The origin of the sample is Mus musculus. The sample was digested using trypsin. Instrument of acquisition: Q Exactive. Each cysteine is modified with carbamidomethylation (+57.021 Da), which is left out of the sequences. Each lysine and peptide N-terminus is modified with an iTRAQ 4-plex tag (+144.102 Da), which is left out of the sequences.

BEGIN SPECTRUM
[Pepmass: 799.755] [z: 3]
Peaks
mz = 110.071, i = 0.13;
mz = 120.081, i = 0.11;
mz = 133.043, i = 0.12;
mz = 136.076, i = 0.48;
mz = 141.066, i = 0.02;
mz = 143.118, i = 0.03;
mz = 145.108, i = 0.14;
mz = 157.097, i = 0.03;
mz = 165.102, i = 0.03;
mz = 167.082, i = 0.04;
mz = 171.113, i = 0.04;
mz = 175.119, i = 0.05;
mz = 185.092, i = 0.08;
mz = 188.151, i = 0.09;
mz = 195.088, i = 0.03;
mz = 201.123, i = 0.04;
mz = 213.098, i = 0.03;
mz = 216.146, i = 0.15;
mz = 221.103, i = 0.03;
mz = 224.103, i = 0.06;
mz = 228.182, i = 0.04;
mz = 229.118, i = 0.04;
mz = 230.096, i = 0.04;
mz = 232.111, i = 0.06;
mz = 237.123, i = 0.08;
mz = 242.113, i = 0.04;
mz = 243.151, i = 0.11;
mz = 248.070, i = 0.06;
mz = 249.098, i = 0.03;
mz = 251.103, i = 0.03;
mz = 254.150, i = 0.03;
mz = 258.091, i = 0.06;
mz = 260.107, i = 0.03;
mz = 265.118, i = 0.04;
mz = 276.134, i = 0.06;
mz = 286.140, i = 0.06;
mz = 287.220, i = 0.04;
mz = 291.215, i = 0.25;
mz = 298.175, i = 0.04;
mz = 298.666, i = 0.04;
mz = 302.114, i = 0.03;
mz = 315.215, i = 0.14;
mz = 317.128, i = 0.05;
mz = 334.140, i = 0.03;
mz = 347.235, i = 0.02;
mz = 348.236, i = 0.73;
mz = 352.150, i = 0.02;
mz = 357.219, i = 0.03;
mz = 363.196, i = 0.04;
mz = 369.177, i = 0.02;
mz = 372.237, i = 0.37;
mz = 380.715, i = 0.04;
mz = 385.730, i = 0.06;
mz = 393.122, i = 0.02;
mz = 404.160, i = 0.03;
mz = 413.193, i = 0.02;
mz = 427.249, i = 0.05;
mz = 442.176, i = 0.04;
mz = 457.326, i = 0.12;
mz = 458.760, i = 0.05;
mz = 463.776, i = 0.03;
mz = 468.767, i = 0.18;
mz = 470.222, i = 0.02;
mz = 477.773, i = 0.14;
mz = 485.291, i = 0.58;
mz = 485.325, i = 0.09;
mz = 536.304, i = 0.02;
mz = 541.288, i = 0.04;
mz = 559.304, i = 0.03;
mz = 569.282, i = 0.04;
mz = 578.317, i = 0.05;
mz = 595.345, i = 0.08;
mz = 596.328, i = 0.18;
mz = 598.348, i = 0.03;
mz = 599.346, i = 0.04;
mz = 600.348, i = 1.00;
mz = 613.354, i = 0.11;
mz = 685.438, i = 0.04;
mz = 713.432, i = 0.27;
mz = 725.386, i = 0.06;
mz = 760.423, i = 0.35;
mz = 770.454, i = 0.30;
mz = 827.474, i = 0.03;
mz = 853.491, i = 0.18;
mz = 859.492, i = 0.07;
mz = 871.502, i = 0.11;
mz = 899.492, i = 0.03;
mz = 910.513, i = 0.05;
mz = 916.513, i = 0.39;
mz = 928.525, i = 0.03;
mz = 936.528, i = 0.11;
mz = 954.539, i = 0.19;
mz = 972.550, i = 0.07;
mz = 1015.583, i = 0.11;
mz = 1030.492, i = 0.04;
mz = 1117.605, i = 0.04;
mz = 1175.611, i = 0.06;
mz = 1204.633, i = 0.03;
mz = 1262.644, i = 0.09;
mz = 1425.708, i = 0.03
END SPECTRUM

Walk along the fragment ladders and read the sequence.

The neutral mass of the precursor (m/z 799.755, 3+) is 2396.243 Da.

y fragments, read from the C-terminus, starting with one water and one proton (19.018):
y1 291.215: +272.197 = K(+144.10)
y2 348.236: +57.021 = G
y3 485.291: +137.055 = H
y4 613.354: +128.063 = Q
y5 760.423: +147.069 = F
y6 859.492: +99.069 = V
y7 916.513: +57.021 = G
y8 1015.583: +99.070 = V
y9 1175.611: +160.028 = C(+57.02)
y10 1262.644: +87.033 = S
y11 1425.708: +163.064 = Y
Step from the final y ion to the whole peptide (MH+): 971.54 = an open gap

b series, read from the N-terminus, beginning at a proton (1.007):
b1 216.146: +215.139 = A with the terminal +144.10
b2 315.215: +99.069 = V
b3 372.237: +57.022 = G
b4 485.325: +113.088 = L/I
b5 600.348: +115.023 = D
b6 713.432: +113.084 = L/I
b7 770.454: +57.022 = G
b8 871.502: +101.048 = T
b9 972.550: +101.048 = T

AVGIDLGTTYSCVGVFQHGK matches; calculated mass 2396.240 Da. The ladders do not distinguish L from I.

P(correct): 0.99
Annotated peaks:
  600.348 b5
  348.236 y2
  485.291 y3
  136.076 Imm-Y
  916.513 y7
  372.237 b3
  760.423 y5
  770.454 b7
  713.432 b6
  291.215 y1
  954.539 b9-H2O
  596.328 y4-NH3
  853.491 b8-H2O
  216.146 b1
  315.215 b2
  145.108 cleaved tag
  110.071 Imm-H
  133.043 Imm-C(cam)
  457.326 a4
  243.151 y3++
  1015.583 y8
  120.081 Imm-F
  613.354 y4
  871.502 b8
  485.325 b4
  1262.644 y10
  188.151 a1
  595.345 y4-H2O
  237.123 internal TY-CO
  859.492 y6
  972.550 b9
  286.140 internal GID
  248.070 internal SC
  232.111 internal CV-CO
  1175.611 y9
  276.134 internal FQ
  458.760 y7++
  317.128 internal CVG
  287.220 a2
  298.666 y4-NH3++
  265.118 internal TY
  201.123 internal ID-CO
  1117.605 b10-H2O
  171.113 internal GI
  685.438 a6
  380.715 y5++
  229.118 internal ID
  1204.633 b11-H2O
  251.103 internal YS
  899.492 y7-NH3
  260.107 internal CV
  195.088 internal HG
  334.140 internal TYS-H2O
  143.118 internal GI-CO
  157.097 internal VG
  1425.708 y11
  404.160 internal SCVG
  413.193 internal FQH
  352.150 internal TYS